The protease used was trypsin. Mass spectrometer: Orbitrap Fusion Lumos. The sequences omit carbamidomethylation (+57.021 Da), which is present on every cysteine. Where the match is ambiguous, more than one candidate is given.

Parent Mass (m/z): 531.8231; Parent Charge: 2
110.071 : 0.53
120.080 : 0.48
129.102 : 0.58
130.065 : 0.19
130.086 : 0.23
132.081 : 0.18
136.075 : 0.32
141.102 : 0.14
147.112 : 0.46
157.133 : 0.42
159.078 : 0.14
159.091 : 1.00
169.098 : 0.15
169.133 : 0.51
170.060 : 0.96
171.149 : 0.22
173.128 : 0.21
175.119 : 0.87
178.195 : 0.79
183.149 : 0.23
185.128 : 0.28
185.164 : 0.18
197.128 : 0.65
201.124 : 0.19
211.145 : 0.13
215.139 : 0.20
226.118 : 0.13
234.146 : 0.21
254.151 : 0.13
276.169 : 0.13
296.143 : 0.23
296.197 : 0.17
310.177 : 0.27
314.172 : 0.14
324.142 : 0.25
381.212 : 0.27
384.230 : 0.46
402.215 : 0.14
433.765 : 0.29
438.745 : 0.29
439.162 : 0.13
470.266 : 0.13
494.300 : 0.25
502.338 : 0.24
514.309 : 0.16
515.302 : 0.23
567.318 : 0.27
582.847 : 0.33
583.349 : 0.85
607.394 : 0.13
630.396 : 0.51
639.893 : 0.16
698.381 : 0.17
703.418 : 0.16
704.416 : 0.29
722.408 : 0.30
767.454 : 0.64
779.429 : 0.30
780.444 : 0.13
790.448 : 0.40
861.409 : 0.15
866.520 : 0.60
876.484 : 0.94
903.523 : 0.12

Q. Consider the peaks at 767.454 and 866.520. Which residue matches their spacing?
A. It works out to 99.066, which fits valine (V) (residue mass 99.068).

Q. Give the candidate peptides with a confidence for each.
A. PVVHQLLTR
Posterior probability: 99%

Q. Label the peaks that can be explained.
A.
mz,ion
110.071,Imm-H
169.133,a_2
175.119,y_1
197.128,b_2
276.169,y_2
296.197,b_3
384.230,y_6²⁺
433.765,y_7²⁺
502.338,y_4
630.396,y_5
767.454,y_6
866.520,y_7

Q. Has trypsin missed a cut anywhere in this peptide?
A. Zero missed sites.

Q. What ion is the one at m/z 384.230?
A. m/z 384.230 is labelled y_6²⁺, which refers to the last 6 residues (HQLLTR), charge 2+.

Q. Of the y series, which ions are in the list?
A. y1, y2, y4, y5, y6 and y7.

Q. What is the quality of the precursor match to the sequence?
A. A theoretical m/z of 531.8246 puts the error at -2.7 ppm.